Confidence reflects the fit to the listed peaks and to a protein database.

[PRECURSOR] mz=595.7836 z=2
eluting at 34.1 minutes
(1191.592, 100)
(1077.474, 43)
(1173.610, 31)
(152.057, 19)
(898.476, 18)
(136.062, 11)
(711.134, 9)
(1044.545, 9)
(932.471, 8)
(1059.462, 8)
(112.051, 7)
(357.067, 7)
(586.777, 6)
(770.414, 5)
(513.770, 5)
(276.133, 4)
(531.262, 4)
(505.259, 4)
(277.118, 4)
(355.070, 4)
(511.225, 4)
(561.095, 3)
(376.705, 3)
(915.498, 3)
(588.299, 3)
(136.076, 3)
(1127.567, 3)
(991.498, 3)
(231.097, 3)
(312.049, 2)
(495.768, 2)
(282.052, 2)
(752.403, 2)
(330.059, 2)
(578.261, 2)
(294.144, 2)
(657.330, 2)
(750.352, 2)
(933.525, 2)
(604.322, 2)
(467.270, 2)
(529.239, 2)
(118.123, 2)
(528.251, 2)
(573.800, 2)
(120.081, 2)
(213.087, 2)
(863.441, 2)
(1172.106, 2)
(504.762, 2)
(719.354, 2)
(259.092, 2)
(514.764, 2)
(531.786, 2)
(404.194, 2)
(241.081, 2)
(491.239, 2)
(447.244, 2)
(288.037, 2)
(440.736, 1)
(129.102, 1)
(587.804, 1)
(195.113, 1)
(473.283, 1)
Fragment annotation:
y4 473.28
y5 604.32
y6 719.35
y8 932.47
y9^2 531.26
b2 259.09
b9 1059.46
b2-H2O 241.08
a2 231.10
precursor-H2O^2 586.78
Best candidate: EEGRDMANRI
Match probability: 0.90
Calculated monoisotopic mass: 1189.5510 Da; Explained intensity: 9%; Bond coverage: 6 of 9; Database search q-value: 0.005; Observed mass: 1189.553 Da; Order not shown by the fragments: G3-R4, A7-R9

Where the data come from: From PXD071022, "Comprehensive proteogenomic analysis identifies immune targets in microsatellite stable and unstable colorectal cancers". Sample origin: Homo sapiens. No enzymatic digestion preceded the measurement of these peptides. The mass spectrometer used for acquisition was Orbitrap Ascend.